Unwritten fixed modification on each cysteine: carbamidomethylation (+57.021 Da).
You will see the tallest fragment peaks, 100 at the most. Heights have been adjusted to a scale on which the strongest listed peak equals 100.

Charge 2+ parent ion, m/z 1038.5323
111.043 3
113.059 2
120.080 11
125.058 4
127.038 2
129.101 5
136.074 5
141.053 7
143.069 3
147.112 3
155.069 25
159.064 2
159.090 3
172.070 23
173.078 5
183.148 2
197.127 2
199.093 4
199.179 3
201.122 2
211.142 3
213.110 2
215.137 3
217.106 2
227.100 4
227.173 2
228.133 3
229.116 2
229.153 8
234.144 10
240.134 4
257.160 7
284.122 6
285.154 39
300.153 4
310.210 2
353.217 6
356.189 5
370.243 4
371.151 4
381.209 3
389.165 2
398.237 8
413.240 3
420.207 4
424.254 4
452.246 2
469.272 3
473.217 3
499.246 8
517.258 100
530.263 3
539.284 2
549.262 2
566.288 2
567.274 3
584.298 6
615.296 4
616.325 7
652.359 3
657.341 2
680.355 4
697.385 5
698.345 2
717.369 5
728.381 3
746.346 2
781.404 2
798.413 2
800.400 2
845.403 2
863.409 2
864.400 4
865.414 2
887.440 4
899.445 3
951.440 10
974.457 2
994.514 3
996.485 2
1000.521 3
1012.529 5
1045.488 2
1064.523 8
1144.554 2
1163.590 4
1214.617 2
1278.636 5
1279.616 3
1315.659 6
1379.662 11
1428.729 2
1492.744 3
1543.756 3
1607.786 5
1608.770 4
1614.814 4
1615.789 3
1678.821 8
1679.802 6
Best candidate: GNLIADITDVLSM[Oxidation]TVPGESK
Match confidence: 0.99
Monoisotopic mass: 2075.0456 Da | Precursor error: +2.1 ppm | Matched intensity: 65% | Backbone bonds with an ion: 16 of 19 | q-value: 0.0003 | Measured neutral mass: 2075.050 Da | Order not shown by the fragments: G1-N2, T8-D9, G17-E18
Peak identities: y(1)-H2O 129.101 | y(1) 147.112 | b(2) 172.070 | internal-VP 197.127 | internal-LI-CO 199.179 | internal-LS 201.122 | internal-IT 215.137 | internal-LI 227.173 | internal-NL 228.133 | internal-DI 229.116 | y(2) 234.144 | a(3) 257.160 | internal-PGE 284.122 | b(3) 285.154 | internal-IAD 300.153 | a(4) 370.243 | internal-PGES 371.151 | b(4)-NH3 381.209 | b(4) 398.237 | internal-LIAD 413.240 | y(4) 420.207 | b(5)-NH3 452.246 | b(5) 469.272 | y(5)-H2O 499.246 | y(5) 517.258 | b(6)-H2O 566.288 | b(6)-NH3 567.274 | b(6) 584.298 | y(6) 616.325 | b(7)-NH3 680.355 | b(7) 697.385 | y(7) 717.369 | b(8)-NH3 781.404 | y(8) 864.400 | y(17)-H2O++ 887.440 | y(9) 951.440 | b(10)-H2O 994.514 | y(10)-CH4SO 1000.521 | b(10) 1012.529 | y(10) 1064.523 | y(11) 1163.590 | y(12)-CH4SO 1214.617 | y(13)-CH4SO 1315.659 | y(13) 1379.662 | y(14) 1492.744 | y(15) 1607.786 | y(16)-CH4SO 1614.814 | y(16) 1678.821

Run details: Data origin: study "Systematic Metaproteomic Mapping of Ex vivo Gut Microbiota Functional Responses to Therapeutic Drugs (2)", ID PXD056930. The sample: organism: human gut metagenome; material: feces (ex vivo cultured gut microbiota). Protein digestion was performed with trypsin. Peptides were fragmented with HCD and the spectra were recorded on Orbitrap Exploris 480.